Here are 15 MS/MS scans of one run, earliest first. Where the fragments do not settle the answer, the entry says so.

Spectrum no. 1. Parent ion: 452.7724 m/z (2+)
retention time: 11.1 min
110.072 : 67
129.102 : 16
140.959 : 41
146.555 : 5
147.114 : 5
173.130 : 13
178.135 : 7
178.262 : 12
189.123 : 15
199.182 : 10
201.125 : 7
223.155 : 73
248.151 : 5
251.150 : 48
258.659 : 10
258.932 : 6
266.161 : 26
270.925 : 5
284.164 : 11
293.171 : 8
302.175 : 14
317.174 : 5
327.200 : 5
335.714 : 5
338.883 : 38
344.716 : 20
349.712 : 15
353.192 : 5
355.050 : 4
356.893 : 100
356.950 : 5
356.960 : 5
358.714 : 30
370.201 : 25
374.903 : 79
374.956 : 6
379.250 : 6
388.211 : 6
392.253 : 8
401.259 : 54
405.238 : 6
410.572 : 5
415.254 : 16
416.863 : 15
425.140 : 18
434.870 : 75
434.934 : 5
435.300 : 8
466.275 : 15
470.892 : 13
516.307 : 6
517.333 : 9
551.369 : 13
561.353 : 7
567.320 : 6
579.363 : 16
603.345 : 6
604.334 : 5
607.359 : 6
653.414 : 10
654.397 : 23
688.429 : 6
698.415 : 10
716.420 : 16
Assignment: HIHKSLIG
Confidence: 85%
Peak assignments:
  189.123 y2
  517.333 y5
  654.397 y6
  251.150 b2
  388.211 b3
  516.307 b4
  258.659 b4^2+
  603.345 b5
  302.175 b5^2+
  716.420 b6
  358.714 b6^2+
  415.254 b7^2+
  370.201 b3-H2O
  293.171 b5-H2O^2+
  698.415 b6-H2O
  349.712 b6-H2O^2+
  223.155 a2
  688.429 a6
  353.192 int HKS
  110.072 imm H

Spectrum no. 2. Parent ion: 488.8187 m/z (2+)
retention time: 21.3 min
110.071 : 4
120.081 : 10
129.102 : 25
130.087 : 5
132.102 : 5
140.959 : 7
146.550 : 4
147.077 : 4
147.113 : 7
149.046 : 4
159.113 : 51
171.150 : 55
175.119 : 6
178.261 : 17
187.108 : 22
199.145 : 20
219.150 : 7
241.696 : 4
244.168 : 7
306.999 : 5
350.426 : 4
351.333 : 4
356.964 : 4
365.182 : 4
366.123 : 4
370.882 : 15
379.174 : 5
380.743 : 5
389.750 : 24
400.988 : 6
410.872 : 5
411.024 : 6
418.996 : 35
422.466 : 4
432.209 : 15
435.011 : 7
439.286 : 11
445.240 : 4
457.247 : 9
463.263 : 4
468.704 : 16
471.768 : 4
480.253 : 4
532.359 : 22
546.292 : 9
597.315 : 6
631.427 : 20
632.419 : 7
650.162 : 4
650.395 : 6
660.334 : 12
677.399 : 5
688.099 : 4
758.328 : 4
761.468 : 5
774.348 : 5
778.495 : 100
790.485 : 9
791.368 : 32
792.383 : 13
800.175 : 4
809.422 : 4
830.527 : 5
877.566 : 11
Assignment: VVFVTRKK
Confidence: 90%
Peak assignments:
  147.113 y1
  532.359 y4
  631.427 y5
  778.495 y6
  389.750 y6^2+
  877.566 y7
  439.286 y7^2+
  199.145 b2
  830.527 b7
  129.102 y1-H2O
  130.087 y1-NH3
  761.468 y6-NH3
  380.743 y6-H2O^2+
  171.150 a2
  120.081 imm F

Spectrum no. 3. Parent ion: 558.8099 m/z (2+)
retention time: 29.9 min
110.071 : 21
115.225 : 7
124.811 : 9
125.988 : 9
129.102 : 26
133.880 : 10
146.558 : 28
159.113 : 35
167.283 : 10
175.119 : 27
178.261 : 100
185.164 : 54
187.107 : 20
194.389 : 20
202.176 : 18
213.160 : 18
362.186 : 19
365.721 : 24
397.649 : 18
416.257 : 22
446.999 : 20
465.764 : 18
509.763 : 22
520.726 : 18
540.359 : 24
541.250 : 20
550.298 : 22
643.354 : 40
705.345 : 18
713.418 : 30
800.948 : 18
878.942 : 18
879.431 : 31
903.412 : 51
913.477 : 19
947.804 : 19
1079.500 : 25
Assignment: unidentified

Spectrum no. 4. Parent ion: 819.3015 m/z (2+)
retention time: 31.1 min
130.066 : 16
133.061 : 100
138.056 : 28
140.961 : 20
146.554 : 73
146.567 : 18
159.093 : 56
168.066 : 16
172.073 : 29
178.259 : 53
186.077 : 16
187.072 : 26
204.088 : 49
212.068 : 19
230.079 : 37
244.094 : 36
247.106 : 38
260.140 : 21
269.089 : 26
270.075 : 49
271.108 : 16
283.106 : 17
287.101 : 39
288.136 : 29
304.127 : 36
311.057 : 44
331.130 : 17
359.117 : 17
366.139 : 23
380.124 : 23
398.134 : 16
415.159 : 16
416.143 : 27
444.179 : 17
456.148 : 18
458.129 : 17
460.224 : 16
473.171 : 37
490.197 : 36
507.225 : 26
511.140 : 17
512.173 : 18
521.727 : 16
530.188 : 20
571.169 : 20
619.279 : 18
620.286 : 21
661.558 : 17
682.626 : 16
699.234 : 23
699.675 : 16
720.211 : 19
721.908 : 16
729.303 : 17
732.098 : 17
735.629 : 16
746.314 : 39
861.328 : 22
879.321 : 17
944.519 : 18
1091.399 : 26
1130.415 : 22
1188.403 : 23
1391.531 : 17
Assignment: WTSDQQDDDGGEGNN
Confidence: 99%
Peak assignments:
  133.061 y1
  247.106 y2
  304.127 y3
  288.136 b2
  490.197 b4
  746.314 b6
  1091.399 b9
  230.079 y2-NH3
  287.101 y3-NH3
  415.159 y4-H2O
  416.143 y4-NH3
  473.171 y5-NH3
  530.188 y6-NH3
  1130.415 b10-H2O
  1188.403 b11-NH3
  260.140 a2
  244.094 int GGE
  159.093 imm W

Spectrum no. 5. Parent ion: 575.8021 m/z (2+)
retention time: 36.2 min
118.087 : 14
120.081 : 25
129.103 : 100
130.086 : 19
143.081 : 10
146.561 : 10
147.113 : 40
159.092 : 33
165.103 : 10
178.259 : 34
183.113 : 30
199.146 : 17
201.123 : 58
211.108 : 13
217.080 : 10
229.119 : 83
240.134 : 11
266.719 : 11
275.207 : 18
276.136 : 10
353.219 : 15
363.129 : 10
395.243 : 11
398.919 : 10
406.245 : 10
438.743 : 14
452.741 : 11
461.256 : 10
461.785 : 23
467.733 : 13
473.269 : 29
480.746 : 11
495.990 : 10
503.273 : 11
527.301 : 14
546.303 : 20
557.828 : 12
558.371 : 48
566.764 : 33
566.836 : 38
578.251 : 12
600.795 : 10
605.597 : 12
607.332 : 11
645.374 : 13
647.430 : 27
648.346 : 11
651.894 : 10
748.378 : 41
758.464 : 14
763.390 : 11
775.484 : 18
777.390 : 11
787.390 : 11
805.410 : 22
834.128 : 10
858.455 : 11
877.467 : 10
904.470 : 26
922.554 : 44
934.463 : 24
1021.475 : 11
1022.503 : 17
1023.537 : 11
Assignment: unidentified

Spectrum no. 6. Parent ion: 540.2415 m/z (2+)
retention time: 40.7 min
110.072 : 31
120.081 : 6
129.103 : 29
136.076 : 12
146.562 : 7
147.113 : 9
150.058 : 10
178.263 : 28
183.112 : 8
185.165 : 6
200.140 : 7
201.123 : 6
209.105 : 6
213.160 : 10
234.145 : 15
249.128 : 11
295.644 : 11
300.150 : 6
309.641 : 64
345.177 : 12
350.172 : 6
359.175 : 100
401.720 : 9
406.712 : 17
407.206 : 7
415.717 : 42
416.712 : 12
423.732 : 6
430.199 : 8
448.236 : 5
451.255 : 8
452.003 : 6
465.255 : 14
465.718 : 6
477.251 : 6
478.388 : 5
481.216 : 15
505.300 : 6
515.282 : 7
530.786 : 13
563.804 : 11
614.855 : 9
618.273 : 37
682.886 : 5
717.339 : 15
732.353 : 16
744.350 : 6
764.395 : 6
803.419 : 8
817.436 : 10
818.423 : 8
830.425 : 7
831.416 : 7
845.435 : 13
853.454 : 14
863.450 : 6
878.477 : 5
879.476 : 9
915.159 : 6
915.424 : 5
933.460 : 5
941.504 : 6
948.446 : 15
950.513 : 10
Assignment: no peptide assigned

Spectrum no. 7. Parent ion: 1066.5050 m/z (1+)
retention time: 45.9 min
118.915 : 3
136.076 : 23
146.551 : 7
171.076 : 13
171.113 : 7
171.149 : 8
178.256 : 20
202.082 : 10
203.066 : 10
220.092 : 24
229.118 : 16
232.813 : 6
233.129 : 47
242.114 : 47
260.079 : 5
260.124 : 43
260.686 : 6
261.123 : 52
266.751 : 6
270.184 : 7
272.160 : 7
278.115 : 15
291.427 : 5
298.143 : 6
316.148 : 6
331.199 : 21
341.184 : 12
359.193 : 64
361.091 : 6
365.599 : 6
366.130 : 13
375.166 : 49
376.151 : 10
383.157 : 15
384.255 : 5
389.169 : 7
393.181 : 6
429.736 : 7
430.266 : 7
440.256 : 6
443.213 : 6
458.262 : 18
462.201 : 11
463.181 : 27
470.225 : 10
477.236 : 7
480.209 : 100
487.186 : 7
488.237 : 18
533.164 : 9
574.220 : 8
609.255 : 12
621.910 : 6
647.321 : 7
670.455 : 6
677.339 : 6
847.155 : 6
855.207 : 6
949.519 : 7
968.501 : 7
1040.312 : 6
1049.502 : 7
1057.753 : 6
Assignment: STAVVEPYNS
Confidence: 99%
Peak assignments:
  220.092 y2
  383.157 y3
  480.209 y4
  609.255 y5
  260.124 b3
  359.193 b4
  458.262 b5
  202.082 y2-H2O
  462.201 y4-H2O
  331.199 a4
  430.266 a5
  270.184 int AVV
  272.160 int TAV
  375.166 int PYN
  136.076 imm Y

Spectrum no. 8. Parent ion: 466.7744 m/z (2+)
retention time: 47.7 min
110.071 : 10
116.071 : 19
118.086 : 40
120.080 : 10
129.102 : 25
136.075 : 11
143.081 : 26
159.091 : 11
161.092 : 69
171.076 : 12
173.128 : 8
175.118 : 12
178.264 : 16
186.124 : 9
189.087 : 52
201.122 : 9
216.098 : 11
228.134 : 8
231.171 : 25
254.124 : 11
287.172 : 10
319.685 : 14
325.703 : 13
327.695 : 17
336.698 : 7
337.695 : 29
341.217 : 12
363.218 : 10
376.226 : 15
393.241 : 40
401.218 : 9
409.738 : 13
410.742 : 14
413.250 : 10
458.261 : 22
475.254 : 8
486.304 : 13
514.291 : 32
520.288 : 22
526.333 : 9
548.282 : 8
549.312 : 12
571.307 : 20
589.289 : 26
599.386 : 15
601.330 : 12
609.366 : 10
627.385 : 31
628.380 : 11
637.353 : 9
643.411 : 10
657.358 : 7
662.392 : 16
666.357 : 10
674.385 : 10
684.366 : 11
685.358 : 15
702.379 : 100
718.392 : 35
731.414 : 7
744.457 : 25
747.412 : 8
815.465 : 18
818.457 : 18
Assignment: TSTGKNLLV
Confidence: 90%
Peak assignments:
  118.086 y1
  231.171 y2
  643.411 y6
  744.457 y7
  189.087 b2
  475.254 b5
  589.289 b6
  702.379 b7
  815.465 b8
  171.076 b2-H2O
  684.366 b7-H2O
  685.358 b7-NH3
  161.092 a2
  674.385 a7
  458.261 precursor-NH3^2+
  287.172 int TGK
  341.217 int NLL
  401.218 int TGKN
  413.250 int GKNL

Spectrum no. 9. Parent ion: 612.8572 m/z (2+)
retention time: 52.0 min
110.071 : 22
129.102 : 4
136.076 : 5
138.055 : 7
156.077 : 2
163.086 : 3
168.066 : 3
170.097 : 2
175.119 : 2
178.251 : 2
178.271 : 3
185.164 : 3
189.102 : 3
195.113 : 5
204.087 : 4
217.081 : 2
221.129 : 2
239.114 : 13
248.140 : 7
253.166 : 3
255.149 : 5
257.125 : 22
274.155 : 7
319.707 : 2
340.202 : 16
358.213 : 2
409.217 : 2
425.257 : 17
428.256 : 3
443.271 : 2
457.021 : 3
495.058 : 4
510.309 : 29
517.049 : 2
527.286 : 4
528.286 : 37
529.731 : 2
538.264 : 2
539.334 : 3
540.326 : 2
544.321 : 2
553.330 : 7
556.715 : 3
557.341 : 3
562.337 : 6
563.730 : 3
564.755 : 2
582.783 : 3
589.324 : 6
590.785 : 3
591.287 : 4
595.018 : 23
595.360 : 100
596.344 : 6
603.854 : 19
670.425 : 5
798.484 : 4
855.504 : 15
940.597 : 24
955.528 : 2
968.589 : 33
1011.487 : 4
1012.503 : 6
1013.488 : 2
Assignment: LRTSVIQGIHT
Confidence: 98%
Peak assignments:
  257.125 y2
  955.528 y9
  557.341 b5
  670.425 b6
  798.484 b7
  855.504 b8
  428.256 b8^2+
  968.589 b9
  553.330 b10^2+
  239.114 y2-H2O
  409.217 y4-H2O
  538.264 y5-NH3
  253.166 b2-NH3
  539.334 b5-H2O
  544.321 b10-H2O^2+
  940.597 a9
  603.854 precursor-H2O^2+
  110.071 imm H

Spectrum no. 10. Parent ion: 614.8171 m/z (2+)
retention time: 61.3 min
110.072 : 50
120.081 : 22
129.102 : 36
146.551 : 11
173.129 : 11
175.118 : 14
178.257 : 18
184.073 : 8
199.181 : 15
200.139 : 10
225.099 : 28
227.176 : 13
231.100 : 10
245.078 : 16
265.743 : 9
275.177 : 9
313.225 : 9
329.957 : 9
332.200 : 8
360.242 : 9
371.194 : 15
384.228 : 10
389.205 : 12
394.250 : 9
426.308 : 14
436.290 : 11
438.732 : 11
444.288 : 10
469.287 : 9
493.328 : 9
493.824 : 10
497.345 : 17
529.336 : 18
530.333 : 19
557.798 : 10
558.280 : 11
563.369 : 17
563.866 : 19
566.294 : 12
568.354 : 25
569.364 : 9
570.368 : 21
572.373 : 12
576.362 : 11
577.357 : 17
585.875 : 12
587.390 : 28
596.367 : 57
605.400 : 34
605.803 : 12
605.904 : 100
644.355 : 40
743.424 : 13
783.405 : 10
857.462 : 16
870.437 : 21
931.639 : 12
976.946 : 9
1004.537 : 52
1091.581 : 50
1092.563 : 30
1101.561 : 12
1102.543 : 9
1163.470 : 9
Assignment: HSFNVPMQLR
Confidence: 99%
Peak assignments:
  175.118 y1
  644.355 y5
  743.424 y6
  857.462 y7
  1004.537 y8
  225.099 b2
  110.072 imm H
  120.081 imm F

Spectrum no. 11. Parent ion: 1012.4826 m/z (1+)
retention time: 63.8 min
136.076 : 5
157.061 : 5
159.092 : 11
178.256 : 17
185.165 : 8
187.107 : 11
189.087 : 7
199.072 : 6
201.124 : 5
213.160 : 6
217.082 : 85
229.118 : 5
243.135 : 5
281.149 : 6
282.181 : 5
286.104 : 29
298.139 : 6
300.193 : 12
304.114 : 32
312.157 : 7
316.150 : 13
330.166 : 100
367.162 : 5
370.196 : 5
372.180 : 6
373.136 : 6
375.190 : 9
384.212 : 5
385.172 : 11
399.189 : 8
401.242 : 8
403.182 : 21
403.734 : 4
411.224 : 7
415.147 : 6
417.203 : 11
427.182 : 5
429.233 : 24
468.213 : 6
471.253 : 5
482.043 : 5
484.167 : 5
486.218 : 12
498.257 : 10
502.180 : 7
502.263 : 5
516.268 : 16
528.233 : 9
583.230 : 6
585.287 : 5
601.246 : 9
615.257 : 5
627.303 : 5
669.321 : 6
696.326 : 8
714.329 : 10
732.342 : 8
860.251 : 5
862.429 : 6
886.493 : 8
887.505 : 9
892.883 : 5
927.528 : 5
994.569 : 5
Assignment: SELVSSEVY
Confidence: 95%
Peak assignments:
  281.149 y2
  217.082 b2
  330.166 b3
  429.233 b4
  516.268 b5
  732.342 b7
  411.224 b4-H2O
  498.257 b5-H2O
  585.287 b6-H2O
  714.329 b7-H2O
  189.087 a2
  401.242 a4
  282.181 int LVS-H2O
  286.104 int SSE-H2O
  298.139 int SEV-H2O
  300.193 int LVS
  304.114 int SSE
  316.150 int SEV
  403.182 int VSSE
  136.076 imm Y

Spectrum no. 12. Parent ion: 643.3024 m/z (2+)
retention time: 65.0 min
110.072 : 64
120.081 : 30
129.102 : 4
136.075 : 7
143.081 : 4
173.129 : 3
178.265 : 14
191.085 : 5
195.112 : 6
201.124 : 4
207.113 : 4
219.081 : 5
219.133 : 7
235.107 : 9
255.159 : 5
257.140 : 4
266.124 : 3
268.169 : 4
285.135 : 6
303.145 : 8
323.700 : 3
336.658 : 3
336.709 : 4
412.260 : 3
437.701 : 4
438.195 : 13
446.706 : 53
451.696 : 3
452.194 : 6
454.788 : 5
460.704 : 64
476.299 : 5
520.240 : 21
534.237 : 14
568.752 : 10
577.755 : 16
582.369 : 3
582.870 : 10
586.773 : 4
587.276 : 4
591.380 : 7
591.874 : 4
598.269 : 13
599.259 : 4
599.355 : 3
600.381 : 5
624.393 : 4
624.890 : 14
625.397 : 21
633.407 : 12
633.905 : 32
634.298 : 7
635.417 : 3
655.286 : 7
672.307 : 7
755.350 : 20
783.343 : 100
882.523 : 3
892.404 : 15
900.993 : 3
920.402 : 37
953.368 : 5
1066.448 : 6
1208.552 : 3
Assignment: YRYDGQHFSL
Confidence: 95%
Peak assignments:
  219.133 y2
  598.269 b4
  655.286 b5
  783.343 b6
  920.402 b7
  460.704 b7^2+
  534.237 b8^2+
  577.755 b9^2+
  201.124 y2-H2O
  303.145 b2-NH3
  451.696 b7-H2O^2+
  452.194 b7-NH3^2+
  568.752 b9-H2O^2+
  755.350 a6
  892.404 a7
  634.298 precursor-H2O^2+
  207.113 int FS-CO
  235.107 int FS
  257.140 int HF-CO
  266.124 int QH
  285.135 int HF
  110.072 imm H
  120.081 imm F
  136.075 imm Y

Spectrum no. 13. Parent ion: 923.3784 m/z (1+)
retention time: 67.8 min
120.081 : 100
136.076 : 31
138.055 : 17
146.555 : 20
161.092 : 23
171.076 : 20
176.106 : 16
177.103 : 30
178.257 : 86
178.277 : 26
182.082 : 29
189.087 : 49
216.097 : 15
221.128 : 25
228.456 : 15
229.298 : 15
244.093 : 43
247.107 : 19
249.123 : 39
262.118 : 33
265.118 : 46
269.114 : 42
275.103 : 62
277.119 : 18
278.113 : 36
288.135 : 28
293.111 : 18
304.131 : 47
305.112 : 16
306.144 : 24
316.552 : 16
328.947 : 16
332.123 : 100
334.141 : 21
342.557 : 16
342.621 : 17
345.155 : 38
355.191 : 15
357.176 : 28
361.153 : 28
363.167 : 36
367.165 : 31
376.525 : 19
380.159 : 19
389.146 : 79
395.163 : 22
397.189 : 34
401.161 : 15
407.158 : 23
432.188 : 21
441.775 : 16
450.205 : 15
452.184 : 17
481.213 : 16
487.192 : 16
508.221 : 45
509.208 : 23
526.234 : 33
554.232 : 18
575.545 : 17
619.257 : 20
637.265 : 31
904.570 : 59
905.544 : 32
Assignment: EYGGFTSY
Confidence: 90%
Peak assignments:
  182.082 y1
  269.114 y2
  293.111 b2
  407.158 b4
  554.232 b5
  389.146 b4-H2O
  637.265 b6-H2O
  265.118 a2
  526.234 a5
  262.118 int GGF
  278.113 int YGG
  288.135 int GFT-H2O
  306.144 int GFT
  363.167 int GGFT
  120.081 imm F
  136.076 imm Y

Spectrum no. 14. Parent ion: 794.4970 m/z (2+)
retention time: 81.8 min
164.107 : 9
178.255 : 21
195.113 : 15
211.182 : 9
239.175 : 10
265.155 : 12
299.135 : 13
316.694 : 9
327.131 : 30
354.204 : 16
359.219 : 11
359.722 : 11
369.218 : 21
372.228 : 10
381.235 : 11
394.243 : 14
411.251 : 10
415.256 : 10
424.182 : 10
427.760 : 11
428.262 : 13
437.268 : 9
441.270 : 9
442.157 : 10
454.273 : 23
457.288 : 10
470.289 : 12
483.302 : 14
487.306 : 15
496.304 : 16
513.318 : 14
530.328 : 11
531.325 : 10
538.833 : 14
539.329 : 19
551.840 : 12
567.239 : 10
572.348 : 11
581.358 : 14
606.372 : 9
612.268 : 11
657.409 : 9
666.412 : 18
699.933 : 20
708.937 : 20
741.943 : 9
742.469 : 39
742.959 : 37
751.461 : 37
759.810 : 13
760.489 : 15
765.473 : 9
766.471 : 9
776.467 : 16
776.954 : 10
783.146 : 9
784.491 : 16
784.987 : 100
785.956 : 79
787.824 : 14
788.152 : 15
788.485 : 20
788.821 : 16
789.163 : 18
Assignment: none found

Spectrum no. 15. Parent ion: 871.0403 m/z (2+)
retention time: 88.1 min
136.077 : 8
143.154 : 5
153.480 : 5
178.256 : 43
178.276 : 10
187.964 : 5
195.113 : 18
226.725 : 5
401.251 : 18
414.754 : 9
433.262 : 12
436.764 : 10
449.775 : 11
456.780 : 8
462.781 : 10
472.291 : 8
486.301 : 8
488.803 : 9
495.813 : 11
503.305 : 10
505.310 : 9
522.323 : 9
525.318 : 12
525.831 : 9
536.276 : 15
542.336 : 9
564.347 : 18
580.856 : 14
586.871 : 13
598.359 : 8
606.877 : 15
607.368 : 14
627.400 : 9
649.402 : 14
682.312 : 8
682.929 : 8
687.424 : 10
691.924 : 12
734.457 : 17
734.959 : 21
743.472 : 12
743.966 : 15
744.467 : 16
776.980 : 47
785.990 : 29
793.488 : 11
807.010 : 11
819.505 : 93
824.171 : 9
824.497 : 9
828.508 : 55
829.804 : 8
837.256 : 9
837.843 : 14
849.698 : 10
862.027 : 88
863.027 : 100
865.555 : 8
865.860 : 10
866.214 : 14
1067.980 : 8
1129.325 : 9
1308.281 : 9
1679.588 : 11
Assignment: not identified

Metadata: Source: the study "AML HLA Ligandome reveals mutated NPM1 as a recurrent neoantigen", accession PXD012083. The biological material was derived from Homo sapiens. Peptides analyzed as is, no protease digest. The peptide ions were fragmented by HCD.